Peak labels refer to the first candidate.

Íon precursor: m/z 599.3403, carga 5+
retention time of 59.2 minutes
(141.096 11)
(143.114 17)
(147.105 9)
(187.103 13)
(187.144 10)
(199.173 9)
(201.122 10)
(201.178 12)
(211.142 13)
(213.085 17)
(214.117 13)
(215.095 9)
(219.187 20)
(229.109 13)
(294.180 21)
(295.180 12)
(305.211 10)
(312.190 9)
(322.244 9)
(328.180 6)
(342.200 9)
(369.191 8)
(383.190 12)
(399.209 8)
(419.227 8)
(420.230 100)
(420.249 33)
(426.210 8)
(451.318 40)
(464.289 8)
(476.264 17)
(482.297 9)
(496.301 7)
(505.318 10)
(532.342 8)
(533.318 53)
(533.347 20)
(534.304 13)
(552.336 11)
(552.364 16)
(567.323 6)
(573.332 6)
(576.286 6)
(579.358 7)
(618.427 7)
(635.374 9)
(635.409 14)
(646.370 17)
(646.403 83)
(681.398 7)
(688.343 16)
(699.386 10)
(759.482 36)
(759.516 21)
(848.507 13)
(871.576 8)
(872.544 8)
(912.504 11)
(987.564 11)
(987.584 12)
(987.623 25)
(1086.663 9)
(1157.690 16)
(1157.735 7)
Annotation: 451.32 y(1), 552.36 y(2), 699.39 y(3), 912.50 y(6), 420.25 b(1), 533.32 b(2), 646.40 b(3), 759.48 b(4), 872.54 b(5), 987.58 b(6), 1086.66 b(7), 1157.69 b(8), 681.40 y(3)-H2O, 419.23 y(5)-H2O++, 848.51 y(6)-CH4SO, 505.32 a(2), 618.43 a(3), 214.12 int(VGG), 294.18 int(PLT-H2O), 312.19 int(PLT), 328.18 int(LDV), 342.20 int(LLD), 383.19 int(DVAP), 482.30 int(PLTLG), 305.21 intact tag
Hits:
- [iTRAQ8plex]-DILLLDVAPLTLGIETVGGVM[Oxidation]TK[iTRAQ8plex] (99%)
Formula: C121[13C]14H234N30[15N]2O40S
Precursor error: -24.7 ppm
Share of listed intensity explained: 46%
Bond coverage: 12 of 22
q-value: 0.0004
Residues whose order the peaks leave open: P9-V17, G18-V20

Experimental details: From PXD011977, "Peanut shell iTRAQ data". Source organism: Arachis hypogaea. Proteomic identification and quantitation of peanut shells under different treatment conditions. Samples were iTRAQ-labelled, pooled into two multiplexed sets, and each set was separated into high-pH reversed-phase fractions analysed by LC-MS/MS. Sample conditions: run type: fraction series; material: shell; extract: high-pH reversed-phase peptide fraction; itraq channels: mixed treatment conditions. The proteins underwent trypsin digestion. Measurements were performed with TripleTOF 5600 as the instrument.